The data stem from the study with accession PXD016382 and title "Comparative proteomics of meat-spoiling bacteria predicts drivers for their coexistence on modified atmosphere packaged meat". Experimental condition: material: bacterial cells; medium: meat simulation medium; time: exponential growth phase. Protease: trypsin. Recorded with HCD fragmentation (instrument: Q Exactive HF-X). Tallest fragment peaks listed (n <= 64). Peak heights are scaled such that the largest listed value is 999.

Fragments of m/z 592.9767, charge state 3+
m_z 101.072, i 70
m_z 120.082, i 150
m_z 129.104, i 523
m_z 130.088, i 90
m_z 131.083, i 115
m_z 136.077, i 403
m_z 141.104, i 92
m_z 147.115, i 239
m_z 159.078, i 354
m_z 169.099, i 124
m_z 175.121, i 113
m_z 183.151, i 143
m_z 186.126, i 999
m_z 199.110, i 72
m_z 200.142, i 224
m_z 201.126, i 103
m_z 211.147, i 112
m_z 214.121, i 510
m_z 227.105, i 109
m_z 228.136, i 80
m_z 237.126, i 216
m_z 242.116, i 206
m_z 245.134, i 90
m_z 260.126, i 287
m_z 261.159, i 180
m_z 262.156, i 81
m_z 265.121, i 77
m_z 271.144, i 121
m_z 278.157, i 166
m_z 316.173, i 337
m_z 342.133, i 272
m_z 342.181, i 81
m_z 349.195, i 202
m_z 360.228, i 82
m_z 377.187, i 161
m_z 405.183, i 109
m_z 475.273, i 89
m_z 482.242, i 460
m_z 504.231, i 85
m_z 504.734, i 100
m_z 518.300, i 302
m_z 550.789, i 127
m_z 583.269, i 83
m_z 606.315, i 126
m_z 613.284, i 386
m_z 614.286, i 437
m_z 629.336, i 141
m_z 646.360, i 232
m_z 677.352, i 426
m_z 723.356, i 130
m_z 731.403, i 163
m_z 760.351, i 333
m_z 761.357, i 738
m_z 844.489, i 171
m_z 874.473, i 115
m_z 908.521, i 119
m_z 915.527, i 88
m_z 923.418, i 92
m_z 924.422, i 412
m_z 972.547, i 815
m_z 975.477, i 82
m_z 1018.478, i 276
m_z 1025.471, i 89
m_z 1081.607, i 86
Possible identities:
- KAQFMAPEDIQSAVNK (prob. 0.99)
PTMs: none
Molecular formula: C77H125N21O25S
Monoisotopic mass: 1775.8876 Da
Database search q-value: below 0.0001
Measured neutral mass: 1775.908 Da
Residues whose order the peaks leave open: K1-A2, Q3-F4, P7-E8, S12-A13
Assignments:
147.12	y1+
261.16	y2+
131.08	y2++
360.23	y3+
518.30	y5+
646.36	y6+
874.47	y8+
550.79	y10++
200.14	b2+
475.27	b4+
606.32	b5+
677.35	b6+
1018.48	b9+
129.10	y1-H2O+
130.09	y1-NH3+
629.34	y6-NH3+
342.13	PED internal
101.07	imm Q
120.08	imm F
Another precursor seems to contribute: TGTYFMGYSR/2 at m/z 591.77, with b2+ 159.08, y1+ 175.12, b3+ 260.13, y2+ 262.16, y4+ 482.24, y5+ 613.28, y6+ 760.35, y7+ 923.42